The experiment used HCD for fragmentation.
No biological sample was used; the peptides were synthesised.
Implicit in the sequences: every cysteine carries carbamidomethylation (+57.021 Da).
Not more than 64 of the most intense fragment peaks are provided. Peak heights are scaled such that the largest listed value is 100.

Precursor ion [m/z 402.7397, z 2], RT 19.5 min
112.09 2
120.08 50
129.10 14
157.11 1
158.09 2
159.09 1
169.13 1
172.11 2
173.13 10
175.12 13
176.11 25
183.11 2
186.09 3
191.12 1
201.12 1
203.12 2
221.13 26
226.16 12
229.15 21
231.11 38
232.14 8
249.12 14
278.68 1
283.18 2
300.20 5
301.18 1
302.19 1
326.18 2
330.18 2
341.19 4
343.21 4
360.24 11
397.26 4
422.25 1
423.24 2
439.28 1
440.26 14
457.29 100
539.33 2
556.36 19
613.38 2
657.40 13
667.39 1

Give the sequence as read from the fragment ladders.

A neutral mass of 803.465 Da follows from the precursor at m/z 402.7397 with charge 2+.

y series (read from the C-terminus; start 19.018, water plus a proton):
y1 175.12: +156.10 = R
y2 232.14: +57.02 = G
y3 360.24: +128.10 = K
y4 457.29: +97.05 = P
y5 556.36: +99.07 = V
y6 657.40: +101.04 = T
Remaining mass between the last y ion and MH+: 147.07 = F

The matched sequence, FTVPKGR, has a theoretical mass of 803.465 Da.

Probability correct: 99%
Explained peaks:
175.12  y1
232.14  y2
360.24  y3
457.29  y4
229.15  y4 2+
556.36  y5
278.68  y5 2+
657.40  y6
249.12  b2
157.11  y1-H2O
158.09  y1-NH3
343.21  y3-NH3
439.28  y4-H2O
440.26  y4-NH3
539.33  y5-NH3
231.11  b2-H2O
330.18  b3-H2O
221.13  a2
173.13  int(TV-CO)
183.11  int(TV-H2O)
201.12  int(TV)
226.16  int(PK)
283.18  int(PKG)
112.09  imm R-NH3
120.08  imm F